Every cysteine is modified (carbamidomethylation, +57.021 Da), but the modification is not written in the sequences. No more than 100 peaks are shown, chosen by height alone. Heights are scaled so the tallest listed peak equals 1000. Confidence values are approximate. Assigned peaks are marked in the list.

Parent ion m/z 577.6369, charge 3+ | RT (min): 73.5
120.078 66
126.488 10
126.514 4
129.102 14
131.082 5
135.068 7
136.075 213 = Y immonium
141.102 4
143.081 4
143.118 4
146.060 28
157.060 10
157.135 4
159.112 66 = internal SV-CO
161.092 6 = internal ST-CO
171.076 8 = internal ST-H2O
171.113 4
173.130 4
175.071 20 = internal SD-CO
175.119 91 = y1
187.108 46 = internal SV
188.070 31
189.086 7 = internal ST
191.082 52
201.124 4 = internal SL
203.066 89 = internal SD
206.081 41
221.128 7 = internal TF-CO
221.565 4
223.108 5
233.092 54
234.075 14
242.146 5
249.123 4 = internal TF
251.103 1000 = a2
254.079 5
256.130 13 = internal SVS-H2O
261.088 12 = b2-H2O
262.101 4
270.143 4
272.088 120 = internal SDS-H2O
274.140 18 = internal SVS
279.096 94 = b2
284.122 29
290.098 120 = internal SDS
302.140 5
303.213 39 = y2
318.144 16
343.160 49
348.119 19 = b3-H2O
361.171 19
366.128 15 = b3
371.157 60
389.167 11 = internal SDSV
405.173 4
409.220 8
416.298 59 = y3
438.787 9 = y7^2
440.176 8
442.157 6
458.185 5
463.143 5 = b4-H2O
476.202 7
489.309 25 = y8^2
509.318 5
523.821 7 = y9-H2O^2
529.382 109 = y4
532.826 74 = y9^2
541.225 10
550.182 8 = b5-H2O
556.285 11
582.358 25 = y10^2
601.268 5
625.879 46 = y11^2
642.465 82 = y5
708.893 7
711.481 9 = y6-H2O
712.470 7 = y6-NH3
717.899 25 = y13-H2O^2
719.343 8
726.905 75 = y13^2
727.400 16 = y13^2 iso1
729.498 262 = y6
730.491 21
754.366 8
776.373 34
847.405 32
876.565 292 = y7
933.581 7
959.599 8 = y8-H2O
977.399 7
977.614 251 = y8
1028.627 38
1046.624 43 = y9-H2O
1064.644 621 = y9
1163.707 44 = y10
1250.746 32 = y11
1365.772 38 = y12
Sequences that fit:
1. DYSDSVSTFSLLLKR (99%)
Elemental formula: C77H123N19O26; Monoisotopic mass: 1729.8887 Da; Precursor mass error: +0.1 ppm; Backbone bonds with an ion: 13 of 14; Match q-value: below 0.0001; Source protein: HAM1-like N-terminal domain-containing protein (SMACR_08338, A0A8S8ZQS4); Residues: 253-267
Probable second peptide in the scan: LANSTQVGLAGYFFSR (3+), giving y3 409.220, y4 556.285, y6 776.373, y7 847.405

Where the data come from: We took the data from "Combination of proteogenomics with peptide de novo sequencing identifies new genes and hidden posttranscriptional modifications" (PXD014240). The sample originates from Sordaria macrospora. Digestion enzyme: trypsin.